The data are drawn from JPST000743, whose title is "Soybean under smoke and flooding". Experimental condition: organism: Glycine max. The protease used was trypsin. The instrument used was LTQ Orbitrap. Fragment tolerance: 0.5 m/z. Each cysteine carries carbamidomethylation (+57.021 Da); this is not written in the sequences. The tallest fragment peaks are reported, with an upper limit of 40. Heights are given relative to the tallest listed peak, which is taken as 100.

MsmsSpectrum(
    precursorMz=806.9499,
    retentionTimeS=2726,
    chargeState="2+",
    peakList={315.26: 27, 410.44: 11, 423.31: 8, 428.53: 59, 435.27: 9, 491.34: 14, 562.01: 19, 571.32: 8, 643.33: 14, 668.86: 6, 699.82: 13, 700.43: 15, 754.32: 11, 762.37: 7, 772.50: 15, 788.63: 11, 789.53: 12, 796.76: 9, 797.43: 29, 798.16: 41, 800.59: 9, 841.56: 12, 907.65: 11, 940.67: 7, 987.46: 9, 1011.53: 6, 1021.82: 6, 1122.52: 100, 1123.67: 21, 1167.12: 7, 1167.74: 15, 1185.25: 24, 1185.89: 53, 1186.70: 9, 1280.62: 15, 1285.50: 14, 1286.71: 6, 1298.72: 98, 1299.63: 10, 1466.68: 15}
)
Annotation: y3 = 315.26, y4-H2O = 410.44, y4 = 428.53, y14++ = 699.82, b9-H2O or y7 = 754.32, b9 = 772.50, prec-H2O++ = 798.16, y8 = 841.56, y9 = 940.67, b11 = 987.46, y10 = 1011.53, b13-H2O = 1167.74, b13 = 1185.89, b13 13C = 1186.70, b14-H2O = 1280.62, b14 = 1298.72, b14 13C = 1299.63, b16 = 1466.68
Putative peptide: SAGDLSAAVSQVVLPAK
Confidence: 0.99
PTMs: none
Calculated mass: 1611.8832 Da
Precursor error: +1.3 ppm
Matched intensity: 54%
Bonds covered: 8 of 16
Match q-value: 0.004
Neutral mass: 1611.885 Da
Stretches of unproven order: S1-G3, D4-A7, S10-Q11, P15-A16